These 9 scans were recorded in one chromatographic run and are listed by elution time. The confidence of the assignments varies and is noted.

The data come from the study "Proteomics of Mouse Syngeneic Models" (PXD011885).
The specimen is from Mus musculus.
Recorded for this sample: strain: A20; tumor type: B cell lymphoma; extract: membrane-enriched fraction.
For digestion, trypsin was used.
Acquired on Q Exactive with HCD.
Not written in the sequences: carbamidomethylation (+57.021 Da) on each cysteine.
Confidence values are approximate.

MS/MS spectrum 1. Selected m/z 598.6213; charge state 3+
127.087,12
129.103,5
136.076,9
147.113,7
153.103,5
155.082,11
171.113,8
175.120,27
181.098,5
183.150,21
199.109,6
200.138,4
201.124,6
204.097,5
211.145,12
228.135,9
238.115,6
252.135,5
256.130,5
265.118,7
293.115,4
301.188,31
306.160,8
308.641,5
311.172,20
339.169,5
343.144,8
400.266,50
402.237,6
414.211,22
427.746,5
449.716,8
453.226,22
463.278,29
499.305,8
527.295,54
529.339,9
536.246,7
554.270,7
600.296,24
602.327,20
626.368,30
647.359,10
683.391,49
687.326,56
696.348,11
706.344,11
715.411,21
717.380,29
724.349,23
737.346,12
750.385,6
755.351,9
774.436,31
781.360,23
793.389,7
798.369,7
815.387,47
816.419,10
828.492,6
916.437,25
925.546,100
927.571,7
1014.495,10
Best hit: RTSS[+79.9663]LVGPTQSFFMR (55%); else RTS[+79.9663]SLVGPTQSFFMR (30%); else RT[+79.9663]SSLVGPTQSFFMR (10%)
Annotation (top candidate):
127.087,12 = int GP-28
129.103,5 = none
136.076,9 = none
147.113,7 = none
153.103,5 = none
155.082,11 = int GP
171.113,8 = int PT-28
175.120,27 = y1
181.098,5 = int PT-18
183.150,21 = none
199.109,6 = int PT
200.138,4 = none
201.124,6 = none
204.097,5 = none
211.145,12 = none
228.135,9 = none
238.115,6 = none
252.135,5 = none
256.130,5 = int GPT
265.118,7 = none
293.115,4 = none
301.188,31 = none
306.160,8 = y2
308.641,5 = none
311.172,20 = none
339.169,5 = none
343.144,8 = none
400.266,50 = none
402.237,6 = none
414.211,22 = b4-98
427.746,5 = none
449.716,8 = y7-18(2+)
453.226,22 = y3
463.278,29 = none
499.305,8 = none
527.295,54 = b5-98
529.339,9 = none
536.246,7 = none
554.270,7 = b10(2+)
600.296,24 = y4
602.327,20 = none
626.368,30 = b6-98
647.359,10 = none
683.391,49 = b7-98
687.326,56 = y5
696.348,11 = a6
706.344,11 = none
715.411,21 = none
717.380,29 = none
724.349,23 = b6
737.346,12 = none
750.385,6 = none
755.351,9 = none
774.436,31 = none
781.360,23 = b7
793.389,7 = none
798.369,7 = y6-17
815.387,47 = y6
816.419,10 = none
828.492,6 = none
916.437,25 = y7
925.546,100 = none
927.571,7 = none
1014.495,10 = none

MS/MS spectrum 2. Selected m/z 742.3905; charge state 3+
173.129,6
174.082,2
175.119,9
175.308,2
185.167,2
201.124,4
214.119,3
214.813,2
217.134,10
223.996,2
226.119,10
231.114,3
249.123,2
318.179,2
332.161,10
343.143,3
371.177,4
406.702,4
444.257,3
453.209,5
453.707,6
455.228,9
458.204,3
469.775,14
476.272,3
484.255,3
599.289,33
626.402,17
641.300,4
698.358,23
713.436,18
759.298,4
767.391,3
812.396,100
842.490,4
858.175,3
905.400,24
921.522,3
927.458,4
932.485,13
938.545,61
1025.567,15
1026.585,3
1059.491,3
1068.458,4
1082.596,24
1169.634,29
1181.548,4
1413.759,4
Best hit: M[+15.9949]AGILD[-18.0106]VNPFSGSPQSPQLIR (60%); else something else (40%)
Annotation:
173.129,6 = none
174.082,2 = none
175.119,9 = y1
175.308,2 = none
185.167,2 = none
201.124,4 = none
214.119,3 = int VN
214.813,2 = none
217.134,10 = none
223.996,2 = none
226.119,10 = int PQ
231.114,3 = none
249.123,2 = none
318.179,2 = none
332.161,10 = int PFS
343.143,3 = none
371.177,4 = b4-18
406.702,4 = none
444.257,3 = none
453.209,5 = none
453.707,6 = none
455.228,9 = none
458.204,3 = none
469.775,14 = y8(2+)
476.272,3 = none
484.255,3 = b5-18
599.289,33 = b6
626.402,17 = y5
641.300,4 = none
698.358,23 = b7
713.436,18 = y6
759.298,4 = none
767.391,3 = none
812.396,100 = b8
842.490,4 = none
858.175,3 = none
905.400,24 = none
921.522,3 = y8-17
927.458,4 = none
932.485,13 = none
938.545,61 = y8
1025.567,15 = y9
1026.585,3 = none
1059.491,3 = none
1068.458,4 = none
1082.596,24 = y10
1169.634,29 = y11
1181.548,4 = none
1413.759,4 = y13

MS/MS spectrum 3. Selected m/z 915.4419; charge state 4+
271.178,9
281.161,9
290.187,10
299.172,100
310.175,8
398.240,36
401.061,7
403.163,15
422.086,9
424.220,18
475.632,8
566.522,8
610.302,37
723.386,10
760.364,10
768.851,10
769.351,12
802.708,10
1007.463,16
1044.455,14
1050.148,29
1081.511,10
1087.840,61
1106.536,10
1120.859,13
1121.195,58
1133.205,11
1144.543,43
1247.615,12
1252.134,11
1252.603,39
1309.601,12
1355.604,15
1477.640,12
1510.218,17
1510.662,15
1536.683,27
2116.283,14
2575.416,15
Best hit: NLAVLECLQDVREPENEISSDCNHLLWNYK (90%)
Bonds covered: 11 of 29
Annotation:
271.178,9 = a3
281.161,9 = b3-18
290.187,10 = none
299.172,100 = b3
310.175,8 = y2
398.240,36 = b4
401.061,7 = none
403.163,15 = int LEC
422.086,9 = none
424.220,18 = y3
475.632,8 = none
566.522,8 = none
610.302,37 = y4
723.386,10 = y5
760.364,10 = none
768.851,10 = y12(2+)
769.351,12 = y12(2+) M+1
802.708,10 = none
1007.463,16 = none
1044.455,14 = none
1050.148,29 = y25(3+)
1081.511,10 = none
1087.840,61 = y26(3+)
1106.536,10 = none
1120.859,13 = y27(3+)
1121.195,58 = none
1133.205,11 = none
1144.543,43 = y28(3+)
1247.615,12 = y9
1252.134,11 = none
1252.603,39 = none
1309.601,12 = y21(2+)
1355.604,15 = none
1477.640,12 = none
1510.218,17 = none
1510.662,15 = none
1536.683,27 = y12
2116.283,14 = none
2575.416,15 = none

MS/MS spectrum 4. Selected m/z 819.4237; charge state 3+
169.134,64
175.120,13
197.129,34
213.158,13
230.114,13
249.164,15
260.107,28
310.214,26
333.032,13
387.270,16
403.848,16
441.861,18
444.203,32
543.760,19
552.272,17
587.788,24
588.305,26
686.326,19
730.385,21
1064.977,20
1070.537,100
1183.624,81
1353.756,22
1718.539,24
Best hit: PVLTFGDSGTQAVLGDLVELHCK (90%)
Bonds covered: 7 of 22
Annotation:
169.134,64 = a2
175.120,13 = none
197.129,34 = b2
213.158,13 = none
230.114,13 = int TQ
249.164,15 = none
260.107,28 = none
310.214,26 = b3
333.032,13 = none
387.270,16 = none
403.848,16 = none
441.861,18 = none
444.203,32 = y3
543.760,19 = none
552.272,17 = none
587.788,24 = none
588.305,26 = none
686.326,19 = y5
730.385,21 = b7
1064.977,20 = none
1070.537,100 = y9
1183.624,81 = y10
1353.756,22 = none
1718.539,24 = none

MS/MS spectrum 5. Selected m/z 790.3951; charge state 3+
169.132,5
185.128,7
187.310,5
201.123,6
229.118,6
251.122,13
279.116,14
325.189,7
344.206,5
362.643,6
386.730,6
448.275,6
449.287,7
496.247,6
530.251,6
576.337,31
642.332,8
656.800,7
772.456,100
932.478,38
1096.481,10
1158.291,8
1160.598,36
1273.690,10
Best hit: MFMSELSGNVIDICPVGALTSK (90%)
Bonds covered: 7 of 21
Annotation:
169.132,5 = none
185.128,7 = int AL
187.310,5 = none
201.123,6 = int LS
229.118,6 = int ID
251.122,13 = a2
279.116,14 = b2
325.189,7 = int PVGA
344.206,5 = none
362.643,6 = none
386.730,6 = y8(2+)
448.275,6 = y4
449.287,7 = none
496.247,6 = none
530.251,6 = none
576.337,31 = y6
642.332,8 = none
656.800,7 = none
772.456,100 = y8
932.478,38 = y9
1096.481,10 = b10
1158.291,8 = none
1160.598,36 = y11
1273.690,10 = y12

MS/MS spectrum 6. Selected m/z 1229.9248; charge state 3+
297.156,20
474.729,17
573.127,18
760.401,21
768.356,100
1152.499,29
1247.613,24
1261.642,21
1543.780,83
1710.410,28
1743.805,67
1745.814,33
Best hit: LHETSAEPEASPGSTWLSDFPQAWAETGGMGLAVR via the M+2 peak (60%); else something else (40%)
Annotation:
297.156,20 = int PQA
474.729,17 = none
573.127,18 = none
760.401,21 = y8
768.356,100 = b7
1152.499,29 = b11
1247.613,24 = y12
1261.642,21 = none
1543.780,83 = y15
1710.410,28 = none
1743.805,67 = none
1745.814,33 = none

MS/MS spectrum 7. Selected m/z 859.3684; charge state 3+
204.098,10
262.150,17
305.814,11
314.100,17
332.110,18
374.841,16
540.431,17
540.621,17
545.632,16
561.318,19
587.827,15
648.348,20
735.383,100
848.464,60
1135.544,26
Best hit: DDTYFVYDEYEDGDLSSWISR via the M+1 peak (90%)
Bonds covered: 7 of 20
Annotation:
204.098,10 = none
262.150,17 = y2
305.814,11 = none
314.100,17 = b3-18
332.110,18 = b3
374.841,16 = none
540.431,17 = none
540.621,17 = none
545.632,16 = none
561.318,19 = y4
587.827,15 = none
648.348,20 = y5
735.383,100 = y6
848.464,60 = y7
1135.544,26 = y10

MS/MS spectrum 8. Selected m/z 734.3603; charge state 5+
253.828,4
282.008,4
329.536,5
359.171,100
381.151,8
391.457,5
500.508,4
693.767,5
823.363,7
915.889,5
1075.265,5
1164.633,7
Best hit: SQEMLQN[+0.9840]QFIGEDTRLNINSSPDEHEPLLRR (15%); else SQEMLQNQFIGEDTRLN[+0.9840]INSSPDEHEPLLRR (10%); else SQEMLQNQFIGEDTRLNIN[+0.9840]SSPDEHEPLLRR (10%); else something else (65%)
Annotation (top candidate):
253.828,4 = none
282.008,4 = none
329.536,5 = none
359.171,100 = none
381.151,8 = none
391.457,5 = none
500.508,4 = none
693.767,5 = none
823.363,7 = none
915.889,5 = none
1075.265,5 = none
1164.633,7 = y9

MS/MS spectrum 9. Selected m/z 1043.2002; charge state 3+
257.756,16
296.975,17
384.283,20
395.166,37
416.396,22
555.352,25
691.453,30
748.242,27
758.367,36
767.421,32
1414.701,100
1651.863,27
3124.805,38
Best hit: VAKAKGSTASHWLDLFCDHLGSN[+0.9840]LVFPR (30%); else VAKAKGSTASHWLDLFCDHLGSNLVFPR via the M+1 peak (20%); else HQKLDQQRTATIIQELSDALTYCHEK via the M+1 peak (5%); else something else (45%)
Annotation (top candidate):
257.756,16 = none
296.975,17 = none
384.283,20 = none
395.166,37 = none
416.396,22 = none
555.352,25 = b6
691.453,30 = none
748.242,27 = none
758.367,36 = none
767.421,32 = none
1414.701,100 = none
1651.863,27 = none
3124.805,38 = none